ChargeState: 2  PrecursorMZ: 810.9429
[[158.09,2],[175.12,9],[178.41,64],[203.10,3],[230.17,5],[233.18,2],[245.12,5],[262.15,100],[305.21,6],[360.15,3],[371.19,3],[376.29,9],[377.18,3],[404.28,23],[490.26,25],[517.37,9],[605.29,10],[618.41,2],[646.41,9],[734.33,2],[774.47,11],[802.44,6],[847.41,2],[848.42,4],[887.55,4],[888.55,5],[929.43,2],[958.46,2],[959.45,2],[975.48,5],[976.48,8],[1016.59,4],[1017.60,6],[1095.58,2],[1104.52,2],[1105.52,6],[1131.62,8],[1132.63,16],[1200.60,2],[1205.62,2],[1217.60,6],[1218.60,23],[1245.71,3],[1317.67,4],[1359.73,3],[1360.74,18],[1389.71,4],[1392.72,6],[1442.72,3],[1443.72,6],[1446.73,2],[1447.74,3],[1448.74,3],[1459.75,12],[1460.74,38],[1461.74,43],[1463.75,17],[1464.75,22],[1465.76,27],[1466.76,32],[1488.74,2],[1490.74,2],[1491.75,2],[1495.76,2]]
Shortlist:
1. [+304.2071]-VLEQLEDLDSR - 99%
Modified residues: a TMTpro tag on the N-terminus | Chemical formula: C63[13C]7H118N16[15N]2O25 | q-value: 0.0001 | Taxon: Homo sapiens
Labelled peaks: 158.09 = y1-NH3 | 175.12 = y1 | 245.12 = y2-NH3 | 262.15 = y2 | 305.21 = cleaved tag | 360.15 = y3-NH3 | 371.19 = int. LEQ | 376.29 = a1 | 377.18 = y3 | 404.28 = b1 | 490.26 = y4 | 517.37 = b2 | 605.29 = y5 | 618.41 = a3 | 646.41 = b3 | 734.33 = y6 | 774.47 = b4 | 847.41 = y7 | 887.55 = b5 | 975.48 = y8 | 1016.59 = b6 | 1104.52 = y9 | 1131.62 = b7 | 1217.60 = y10 | 1359.73 = b9

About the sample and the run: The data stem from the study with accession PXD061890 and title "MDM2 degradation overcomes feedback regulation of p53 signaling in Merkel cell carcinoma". Sample source (organism): Homo sapiens. For digestion, trypsin was used. The fragmentation method was HCD, and the measurements were made on Orbitrap Fusion Lumos.